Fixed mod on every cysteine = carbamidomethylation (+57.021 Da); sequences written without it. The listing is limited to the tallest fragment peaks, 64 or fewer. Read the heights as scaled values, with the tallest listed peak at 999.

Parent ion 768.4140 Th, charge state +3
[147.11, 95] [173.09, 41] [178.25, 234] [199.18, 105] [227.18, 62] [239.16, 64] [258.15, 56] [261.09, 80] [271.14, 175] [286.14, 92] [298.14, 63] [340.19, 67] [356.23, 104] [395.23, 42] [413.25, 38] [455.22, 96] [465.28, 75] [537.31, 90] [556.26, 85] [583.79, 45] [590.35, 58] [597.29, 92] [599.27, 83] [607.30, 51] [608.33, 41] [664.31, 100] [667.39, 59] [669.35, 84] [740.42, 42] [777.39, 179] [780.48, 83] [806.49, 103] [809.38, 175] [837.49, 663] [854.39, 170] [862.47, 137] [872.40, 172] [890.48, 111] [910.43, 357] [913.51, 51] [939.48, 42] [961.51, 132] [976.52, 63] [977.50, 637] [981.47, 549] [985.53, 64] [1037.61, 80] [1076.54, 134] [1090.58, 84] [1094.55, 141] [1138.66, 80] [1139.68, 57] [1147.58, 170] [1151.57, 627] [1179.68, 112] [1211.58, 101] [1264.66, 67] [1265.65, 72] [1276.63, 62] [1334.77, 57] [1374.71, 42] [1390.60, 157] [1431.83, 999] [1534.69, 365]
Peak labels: y6 (667.39), y7 +I (780.48), y8 +G (837.49), y10 +SI (1037.61), y11 +T (1138.66), y13 +PV (1334.77), y14 +P (1431.83), b2 +TA (173.09), b6 (599.27), b9 +SSV (872.40), b9-H2O (854.39), b12-H2O (1147.58), SIG internal (258.15), GID internal (286.14), AEP internal (298.14), PPVT internal (395.23)
Peptide: TAEPAESSVPPVTSIGIDNLGLK(+8.01) (high, 90%)
Mods: a heavy SILAC label on K23
Molecular formula: C94[13C]6H167N23[15N]2O36
Theoretical neutral mass: 2302.2148 Da
Backbone bonds with an ion: 9 of 22
Protein's organism: Homo sapiens
Observed mass: 2302.220 Da
Order taken from the database: T1-A2, E3-E6, S7-V9, P11-V12, S14-I15, D18-K23

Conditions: Species sampled: Homo sapiens. The sample: strain: Jurkat T cells with heavy-labelled Raji B cells; material: PD-1-OST affinity-purified complexes from cell lysate; extract: Strep-Tactin affinity purification. Proteins were cut into peptides with trypsin. What were the spectra measured on? Orbitrap Fusion Lumos. Fragments with a clear isotope pattern were recalculated as singly charged ions.